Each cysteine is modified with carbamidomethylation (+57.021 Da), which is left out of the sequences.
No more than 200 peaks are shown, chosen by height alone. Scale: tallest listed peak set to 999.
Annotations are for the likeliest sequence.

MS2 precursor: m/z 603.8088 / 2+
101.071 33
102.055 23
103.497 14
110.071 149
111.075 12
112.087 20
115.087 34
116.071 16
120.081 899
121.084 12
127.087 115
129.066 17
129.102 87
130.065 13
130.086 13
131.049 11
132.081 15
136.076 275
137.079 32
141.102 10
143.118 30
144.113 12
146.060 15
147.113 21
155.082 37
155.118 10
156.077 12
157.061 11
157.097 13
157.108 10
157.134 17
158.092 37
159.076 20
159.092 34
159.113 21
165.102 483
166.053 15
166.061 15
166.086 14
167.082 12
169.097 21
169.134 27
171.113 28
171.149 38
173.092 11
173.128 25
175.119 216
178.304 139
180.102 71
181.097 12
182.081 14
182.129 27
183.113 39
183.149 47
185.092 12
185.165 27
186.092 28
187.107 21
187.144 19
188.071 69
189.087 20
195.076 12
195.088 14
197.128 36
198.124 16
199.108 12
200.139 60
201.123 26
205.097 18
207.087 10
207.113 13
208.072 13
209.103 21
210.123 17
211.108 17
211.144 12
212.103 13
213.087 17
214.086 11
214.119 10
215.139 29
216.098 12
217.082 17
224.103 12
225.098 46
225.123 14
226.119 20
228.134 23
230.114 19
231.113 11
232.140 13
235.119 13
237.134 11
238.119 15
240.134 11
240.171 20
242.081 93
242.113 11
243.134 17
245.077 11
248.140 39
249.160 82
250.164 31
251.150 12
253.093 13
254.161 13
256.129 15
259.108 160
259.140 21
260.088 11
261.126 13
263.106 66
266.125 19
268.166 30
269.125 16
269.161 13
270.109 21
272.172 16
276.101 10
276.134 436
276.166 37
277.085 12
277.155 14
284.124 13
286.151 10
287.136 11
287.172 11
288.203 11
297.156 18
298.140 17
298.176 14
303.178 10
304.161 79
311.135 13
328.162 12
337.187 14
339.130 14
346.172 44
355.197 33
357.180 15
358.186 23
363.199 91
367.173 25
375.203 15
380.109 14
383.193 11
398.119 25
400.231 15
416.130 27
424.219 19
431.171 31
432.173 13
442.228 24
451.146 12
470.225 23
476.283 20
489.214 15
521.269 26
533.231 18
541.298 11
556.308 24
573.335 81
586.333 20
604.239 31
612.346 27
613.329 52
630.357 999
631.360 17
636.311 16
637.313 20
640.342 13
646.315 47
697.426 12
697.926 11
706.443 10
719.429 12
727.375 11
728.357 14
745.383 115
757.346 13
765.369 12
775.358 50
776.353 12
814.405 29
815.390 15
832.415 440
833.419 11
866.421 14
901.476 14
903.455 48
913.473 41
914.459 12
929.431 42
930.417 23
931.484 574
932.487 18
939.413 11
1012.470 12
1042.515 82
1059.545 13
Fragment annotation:
630.357: y6
120.081: immonium F
931.484: y9
832.415: y8
276.134: b2
175.119: y1
259.108: b2-NH3
745.383: y7
127.087: GP-CO internal
363.199: y3
1042.515: y10-NH3
573.335: y5
200.139: QV-CO internal
613.329: y6-NH3
183.149: PI-CO internal
346.172: y3-NH3
913.473: y9-H2O
183.113: IS-H2O internal
248.140: a2
158.092: y1-NH3
155.082: GP internal
276.166: y2
101.071: immonium Q
355.197: GPIS internal
268.166: GPI internal
814.405: y8-H2O
612.346: y6-H2O
521.269: y10-H2O^2
201.123: IS internal
173.128: IS-CO internal
556.308: y5-NH3
228.134: QV internal
187.107: VS internal
169.097: VS-H2O internal
270.109: DGP internal
159.113: VS-CO internal
259.140: y2-NH3
476.283: y4
189.087: ST internal
112.087: immonium R-NH3
932.487: y9 M+1
631.360: y6 M+1
375.203: b3
815.390: y8-NH3
728.357: y7-NH3
298.176: PIS internal
1059.545: y10
211.144: PI internal
121.084: immonium F M+1
914.459: y9-NH3
287.172: y5^2
260.088: SDG internal
833.419: y8 M+1
383.193: DGPI internal
727.375: y7-H2O
157.108: y1-H2O
Proposed sequence: FQVSDGPISTR
Match probability: 99%
Modified residues: none
Theoretical neutral mass: 1205.6041 Da
Precursor error: -0.8 ppm
Explained intensity: 57%
Bonds covered: 10 of 10
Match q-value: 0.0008
Measured neutral mass: 1205.603 Da
Residues whose order the peaks leave open: none

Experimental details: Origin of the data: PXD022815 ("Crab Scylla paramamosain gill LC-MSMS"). The sample was obtained from Scylla paramamosain. For digestion, trypsin was used. The measurements used Orbitrap Fusion Lumos as the mass spectrometer and HCD for fragmentation.